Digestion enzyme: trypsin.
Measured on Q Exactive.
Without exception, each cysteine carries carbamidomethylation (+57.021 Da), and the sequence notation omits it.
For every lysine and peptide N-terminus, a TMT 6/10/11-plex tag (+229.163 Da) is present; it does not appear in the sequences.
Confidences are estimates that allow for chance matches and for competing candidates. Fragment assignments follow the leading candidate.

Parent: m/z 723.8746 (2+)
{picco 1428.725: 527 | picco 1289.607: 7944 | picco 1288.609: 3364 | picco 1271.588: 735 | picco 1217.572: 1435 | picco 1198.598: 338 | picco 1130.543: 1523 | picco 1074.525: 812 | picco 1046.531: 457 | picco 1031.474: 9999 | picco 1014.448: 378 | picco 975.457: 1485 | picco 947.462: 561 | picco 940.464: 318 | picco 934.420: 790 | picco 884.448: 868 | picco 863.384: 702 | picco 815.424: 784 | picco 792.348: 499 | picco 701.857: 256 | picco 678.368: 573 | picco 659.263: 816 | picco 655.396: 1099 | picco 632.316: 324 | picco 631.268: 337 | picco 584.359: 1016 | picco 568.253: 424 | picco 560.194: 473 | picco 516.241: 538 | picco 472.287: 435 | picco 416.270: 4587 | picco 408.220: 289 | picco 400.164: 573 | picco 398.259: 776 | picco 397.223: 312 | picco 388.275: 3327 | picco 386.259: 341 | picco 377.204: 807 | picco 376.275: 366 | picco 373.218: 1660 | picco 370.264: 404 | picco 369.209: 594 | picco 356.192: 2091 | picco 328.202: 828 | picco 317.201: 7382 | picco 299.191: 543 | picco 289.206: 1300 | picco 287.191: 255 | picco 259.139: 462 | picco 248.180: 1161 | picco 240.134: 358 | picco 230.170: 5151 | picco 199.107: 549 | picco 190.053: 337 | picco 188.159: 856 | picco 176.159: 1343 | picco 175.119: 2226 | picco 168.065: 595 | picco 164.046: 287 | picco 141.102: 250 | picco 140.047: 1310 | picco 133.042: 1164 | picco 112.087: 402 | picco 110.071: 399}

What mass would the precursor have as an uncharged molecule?
That works out to 1445.735 Da: (m/z − 1.00728) × 2.

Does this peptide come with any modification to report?
No, nothing to report.

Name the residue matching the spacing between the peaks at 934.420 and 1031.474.
The spacing comes out at 97.054. That corresponds to proline (P), residue mass 97.053.

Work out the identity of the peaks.
ion	m/z
y1 +R	175.119
y3 +PT	373.218
y4 +V	472.287
y5 +C	632.316
y6 +C	792.348
y7 +A	863.384
y8 +A	934.420
y9 +P	1031.474
y9++	516.241
y10 +V	1130.543
b1 +S	317.201
b2 +V	416.270
b4 +PA	584.359
b5 +A	655.396
b6 +C	815.424
b7 +C	975.457
b8 +V	1074.525
y2-NH3	259.139
y3-NH3	356.192
y9-NH3	1014.448
b2-H2O	398.259
a1	289.206
a2	388.275
a7	947.462
a8	1046.531
int(PT)	199.107
int(PAA)	240.134
int(PAAC)	400.164
int(PAACC)	560.194
int(PAACCV)	659.263
imm R-NH3	112.087
imm C(cam)	133.042
intact tag	230.170

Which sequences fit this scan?
  SVPAACCVPTR (0.99)

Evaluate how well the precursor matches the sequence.
The m/z calculates to 723.8734, so the error is +1.7 ppm.

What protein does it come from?
Admp-related protein (J7GXK1), residues 358 to 368 (shared; other genes: 1).

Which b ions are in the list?
b1, b2, b4, b5, b6, b7 and b8.